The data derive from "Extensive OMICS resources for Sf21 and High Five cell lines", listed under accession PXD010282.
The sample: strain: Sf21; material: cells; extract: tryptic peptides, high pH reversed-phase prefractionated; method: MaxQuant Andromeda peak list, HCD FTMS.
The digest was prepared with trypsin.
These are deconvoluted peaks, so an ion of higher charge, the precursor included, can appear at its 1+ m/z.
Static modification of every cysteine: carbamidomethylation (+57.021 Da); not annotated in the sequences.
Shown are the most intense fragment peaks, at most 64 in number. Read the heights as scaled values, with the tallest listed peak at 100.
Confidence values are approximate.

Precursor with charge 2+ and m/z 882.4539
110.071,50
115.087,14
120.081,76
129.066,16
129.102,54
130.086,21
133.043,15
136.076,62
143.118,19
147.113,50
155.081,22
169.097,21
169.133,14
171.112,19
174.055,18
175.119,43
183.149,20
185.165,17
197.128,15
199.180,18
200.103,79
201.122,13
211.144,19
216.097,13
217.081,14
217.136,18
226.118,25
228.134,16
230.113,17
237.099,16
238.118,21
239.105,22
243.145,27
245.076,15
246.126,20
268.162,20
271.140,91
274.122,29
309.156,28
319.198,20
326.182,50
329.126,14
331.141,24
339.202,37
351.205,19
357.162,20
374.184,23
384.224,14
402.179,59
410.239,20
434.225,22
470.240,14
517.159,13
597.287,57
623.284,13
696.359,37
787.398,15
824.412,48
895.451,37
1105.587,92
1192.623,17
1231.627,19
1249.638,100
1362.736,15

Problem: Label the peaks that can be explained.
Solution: 147.113 y1 +K; 319.198 y3 +AT; 434.225 y4 +D; 597.287 y5 +Y; 696.359 y6 +V; 824.412 y8 +GA; 895.451 y9 +A; 1105.587 y11 +PL; 1192.623 y12 +S; 1249.638 y13 +G; 1362.736 y14 +I; 129.066 b2 +GA; 200.103 b3 +A; 271.140 b4 +A; 402.179 b5 +M; 129.102 y1-H2O; 130.086 y1-NH3; 1231.627 y13-H2O; 243.145 a4; 374.184 a5; 143.118 IG-CO internal; 171.112 IG internal; 183.149 PL-CO internal; 211.144 PL internal; 228.134 GAV internal; 274.122 AAM internal; 339.202 PLAG internal; 410.239 PLAGA internal; 136.076 Imm-Y

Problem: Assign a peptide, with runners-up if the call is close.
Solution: GAAAMIGSPLAGAVYDATK
Match confidence: confident

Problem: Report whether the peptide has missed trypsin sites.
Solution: Count: 0.

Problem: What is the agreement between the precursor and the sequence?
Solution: m/z (calc) = 882.4535; error = +0.5 ppm.